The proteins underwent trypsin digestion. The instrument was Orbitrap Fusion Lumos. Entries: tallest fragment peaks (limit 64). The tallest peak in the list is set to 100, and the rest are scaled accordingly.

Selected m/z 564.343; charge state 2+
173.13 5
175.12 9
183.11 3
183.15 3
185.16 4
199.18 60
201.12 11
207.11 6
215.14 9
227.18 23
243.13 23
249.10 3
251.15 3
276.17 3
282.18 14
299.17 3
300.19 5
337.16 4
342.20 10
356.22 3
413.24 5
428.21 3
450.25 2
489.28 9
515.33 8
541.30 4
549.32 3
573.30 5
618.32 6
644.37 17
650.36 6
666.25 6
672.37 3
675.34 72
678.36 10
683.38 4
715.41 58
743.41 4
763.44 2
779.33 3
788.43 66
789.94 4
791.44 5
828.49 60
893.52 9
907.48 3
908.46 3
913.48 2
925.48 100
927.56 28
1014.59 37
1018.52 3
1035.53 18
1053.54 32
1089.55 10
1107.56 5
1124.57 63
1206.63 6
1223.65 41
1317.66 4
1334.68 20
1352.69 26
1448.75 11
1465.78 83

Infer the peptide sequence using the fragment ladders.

A precursor at m/z 564.343 with charge 2+ means a neutral mass of 1126.671 Da.

y series, C-terminal residue first, counted from water plus a proton (19.018):
y1 175.12: +156.10 = R
y? 515.33: +340.21 = a stretch of undetermined residues
y? 644.37: +129.04 = E
y? 715.41: +71.04 = A
y? 828.49: +113.08 = L/I
y? 927.56: +99.07 = V
y? 1014.59: +87.03 = S
Whole peptide (MH+) minus the last y ion: 113.09 = L/I

For the b series, read from the N-terminus and start from a proton (1.007):
b2 201.12: +200.11 = a gap that fits L/I + S, or T + V (order open)
b3 300.19: +99.07 = V

Reading, N- to C-terminus: LSVLAE[340.21]R (unresolved stretches are given as masses). Each L may be isoleucine.

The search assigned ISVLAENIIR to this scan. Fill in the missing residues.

NII weighs 340.211, for the gap of 340.21.
Calculated mass 1126.671 Da; observed 1126.671 Da.

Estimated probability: 99%
Fragment ions: 173.13 a2, 175.12 y1, 183.11 b2-H2O, 201.12 b2, 282.18 b3-H2O, 300.19 b3, 413.24 int(VLAE), 428.21 int(LAEN), 515.33 y4, 644.37 y5, 715.41 y6, 828.49 y7, 927.56 y8, 1014.59 y9